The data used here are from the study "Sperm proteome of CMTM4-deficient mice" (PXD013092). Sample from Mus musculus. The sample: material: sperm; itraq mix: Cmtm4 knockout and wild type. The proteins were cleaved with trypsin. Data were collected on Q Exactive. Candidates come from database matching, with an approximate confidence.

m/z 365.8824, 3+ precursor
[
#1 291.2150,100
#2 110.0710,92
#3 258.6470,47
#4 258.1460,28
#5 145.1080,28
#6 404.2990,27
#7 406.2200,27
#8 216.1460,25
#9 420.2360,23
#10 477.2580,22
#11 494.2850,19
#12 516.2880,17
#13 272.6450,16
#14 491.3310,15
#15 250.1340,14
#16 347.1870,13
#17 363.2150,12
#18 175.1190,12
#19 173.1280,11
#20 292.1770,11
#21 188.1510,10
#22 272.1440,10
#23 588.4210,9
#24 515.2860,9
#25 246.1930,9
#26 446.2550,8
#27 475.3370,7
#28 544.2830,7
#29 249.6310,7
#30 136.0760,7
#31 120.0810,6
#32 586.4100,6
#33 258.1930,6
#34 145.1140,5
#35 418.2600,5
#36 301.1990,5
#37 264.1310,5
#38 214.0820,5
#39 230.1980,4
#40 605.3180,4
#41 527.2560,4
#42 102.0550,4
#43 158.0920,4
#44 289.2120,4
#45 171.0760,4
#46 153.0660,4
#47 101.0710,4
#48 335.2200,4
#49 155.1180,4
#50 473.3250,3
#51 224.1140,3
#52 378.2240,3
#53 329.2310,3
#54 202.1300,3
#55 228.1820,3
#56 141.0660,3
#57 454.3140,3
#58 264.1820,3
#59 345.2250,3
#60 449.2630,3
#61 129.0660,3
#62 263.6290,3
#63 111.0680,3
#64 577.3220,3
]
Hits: {"(itraq4)-AFGGQSLK(itraq4)": "90%"}
Mods: an iTRAQ 4-plex tag on the N-terminus and an iTRAQ 4-plex tag on K8 | Formula: C44[13C]6H82N12[15N]2O13 | Theoretical neutral mass: 1094.6328 Da | Backbone bonds with an ion: 7 of 7 | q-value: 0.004 | Source protein: Succinate dehydrogenase [ubiquinone] flavoprotein subunit, mitochondrial (Sdha, Q8K2B3) | Position in protein: 172-179 | Species: Mus musculus | Precursor neutral mass: 1094.625 Da | Residues the ladder does not order: none
Assigned peaks: y1 +K(itraq4) 291.2150, y2 +L 404.2990, y3 +S 491.3310, b1 +(itraq4)-A 216.1460, b2 +F 363.2150, b3 +G 420.2360, b4 +G 477.2580, b5 +Q 605.3180, y3-H2O 473.3250, a1 188.1510, a2 335.2200, a4 449.2630, a5 577.3220, imm Q 101.0710, imm F 120.0810, cleaved tag 145.1080